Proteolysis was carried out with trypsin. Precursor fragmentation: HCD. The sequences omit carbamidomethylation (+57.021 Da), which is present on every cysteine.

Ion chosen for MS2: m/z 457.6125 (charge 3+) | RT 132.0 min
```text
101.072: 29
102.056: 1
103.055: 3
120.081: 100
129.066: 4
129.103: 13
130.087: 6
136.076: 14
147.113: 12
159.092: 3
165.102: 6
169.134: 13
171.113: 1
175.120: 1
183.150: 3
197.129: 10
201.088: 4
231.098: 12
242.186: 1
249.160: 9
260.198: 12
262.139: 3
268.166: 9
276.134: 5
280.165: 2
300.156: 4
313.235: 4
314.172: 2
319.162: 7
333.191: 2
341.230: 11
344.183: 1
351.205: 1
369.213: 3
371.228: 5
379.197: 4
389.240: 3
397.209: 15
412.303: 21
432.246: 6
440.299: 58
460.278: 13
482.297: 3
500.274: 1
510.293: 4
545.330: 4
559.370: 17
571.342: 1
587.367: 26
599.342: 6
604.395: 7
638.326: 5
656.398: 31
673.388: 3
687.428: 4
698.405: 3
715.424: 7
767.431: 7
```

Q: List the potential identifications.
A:
* RALVFQPVAELK	high, 99%

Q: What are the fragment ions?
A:
  120.081 imm F
  440.299 b4
  656.398 y6
  101.072 imm Q
  587.367 b5
  412.303 a4
  559.370 a5
  397.209 PVAE internal
  129.103 y1-H2O
  169.134 PV-CO internal
  460.278 y4
  260.198 y2
  147.113 y1
  341.230 b3
  197.129 PV internal
  268.166 PVA internal
  767.431 y7-NH3
  715.424 b6
  130.087 y1-NH3
  276.134 FQ internal
  371.228 y3-H2O
  201.088 AE internal
  313.235 a3
  687.428 a6
  510.293 PVAEL internal
  300.156 VAE internal
  698.405 b6-NH3
  389.240 y3
  314.172 AEL internal
  171.113 VA internal
  242.186 y2-H2O
  102.056 imm E

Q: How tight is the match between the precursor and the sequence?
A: The theoretical m/z is 457.6100, which gives an error of +5.5 ppm.

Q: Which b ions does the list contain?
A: b3, b4, b5 and b6.

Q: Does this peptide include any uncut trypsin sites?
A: Missed sites: 1, after R1.